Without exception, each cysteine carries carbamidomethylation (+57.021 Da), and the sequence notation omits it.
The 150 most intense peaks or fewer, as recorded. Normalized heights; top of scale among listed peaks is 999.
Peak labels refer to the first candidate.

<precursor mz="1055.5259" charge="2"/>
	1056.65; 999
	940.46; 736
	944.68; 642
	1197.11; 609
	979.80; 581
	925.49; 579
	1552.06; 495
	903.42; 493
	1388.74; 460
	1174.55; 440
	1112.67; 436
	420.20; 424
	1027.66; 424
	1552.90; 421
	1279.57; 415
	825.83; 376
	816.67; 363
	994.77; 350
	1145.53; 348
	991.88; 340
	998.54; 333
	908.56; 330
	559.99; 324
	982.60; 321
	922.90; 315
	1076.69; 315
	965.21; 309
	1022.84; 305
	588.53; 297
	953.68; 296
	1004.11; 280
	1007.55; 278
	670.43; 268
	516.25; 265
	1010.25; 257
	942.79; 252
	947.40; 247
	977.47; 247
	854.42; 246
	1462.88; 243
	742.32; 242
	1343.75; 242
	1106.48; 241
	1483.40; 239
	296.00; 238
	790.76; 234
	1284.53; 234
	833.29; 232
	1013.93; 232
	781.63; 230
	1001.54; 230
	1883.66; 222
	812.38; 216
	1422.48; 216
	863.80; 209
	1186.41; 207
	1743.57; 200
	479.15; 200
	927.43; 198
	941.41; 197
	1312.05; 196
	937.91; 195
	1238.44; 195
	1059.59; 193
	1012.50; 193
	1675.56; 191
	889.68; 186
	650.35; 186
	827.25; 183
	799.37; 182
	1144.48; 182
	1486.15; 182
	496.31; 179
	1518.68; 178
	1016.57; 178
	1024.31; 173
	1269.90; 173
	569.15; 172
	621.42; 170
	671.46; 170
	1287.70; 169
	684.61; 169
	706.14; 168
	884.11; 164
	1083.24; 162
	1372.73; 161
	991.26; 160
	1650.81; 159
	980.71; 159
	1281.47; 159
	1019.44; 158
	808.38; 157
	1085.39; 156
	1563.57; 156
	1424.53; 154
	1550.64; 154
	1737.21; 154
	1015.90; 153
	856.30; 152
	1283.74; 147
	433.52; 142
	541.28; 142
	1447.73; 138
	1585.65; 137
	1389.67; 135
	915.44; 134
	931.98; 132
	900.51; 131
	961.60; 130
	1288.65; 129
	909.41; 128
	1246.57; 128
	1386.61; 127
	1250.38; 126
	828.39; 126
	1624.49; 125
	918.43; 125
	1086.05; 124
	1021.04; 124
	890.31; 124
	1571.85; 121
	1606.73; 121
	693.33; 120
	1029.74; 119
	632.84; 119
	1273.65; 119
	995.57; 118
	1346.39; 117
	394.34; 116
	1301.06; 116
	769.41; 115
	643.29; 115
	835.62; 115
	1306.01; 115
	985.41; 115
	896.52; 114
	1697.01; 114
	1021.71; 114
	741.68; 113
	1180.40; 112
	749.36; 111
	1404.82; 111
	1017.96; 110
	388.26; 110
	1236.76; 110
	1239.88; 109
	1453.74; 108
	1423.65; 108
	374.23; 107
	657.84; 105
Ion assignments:
374.23: y3 +INK
816.67: y6 +KQW
944.68: y7 +K
1059.59: y8 +D
1174.55: y9 +N[+0.9840]
1287.70: y10 +L
1388.74: y11 +T
1552.06: y12 +Y
1650.81: y13 +V
854.42: y14(2+) +G
940.46: y16(2+) +GD
1550.64: b14
670.43: y5-H2O
541.28: b6-H2O
918.43: b9-H2O
1288.65: y10 isotope
1389.67: y11 isotope
1552.90: y12 isotope
Peptide: TEGDGVYTLN[+0.9840]DKKQWINK 98%
Mods: deamidation on N10
Calculated mass: 2109.0378 Da
Error: -0.3 ppm
Matched intensity: 16%
Bonds covered: 12 of 17
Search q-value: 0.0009
Neutral mass: 2109.037 Da
Stretches of unproven order: T1-E2, G3-D4, K13-Q14, I16-K18

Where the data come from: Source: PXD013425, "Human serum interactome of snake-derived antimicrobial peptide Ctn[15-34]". Derived from Homo sapiens. Enzyme used for proteolysis: trypsin. Which instrument and fragmentation? LTQ Orbitrap Velos and CID. Low-resolution MS/MS; allow 0.5 m/z on fragment masses.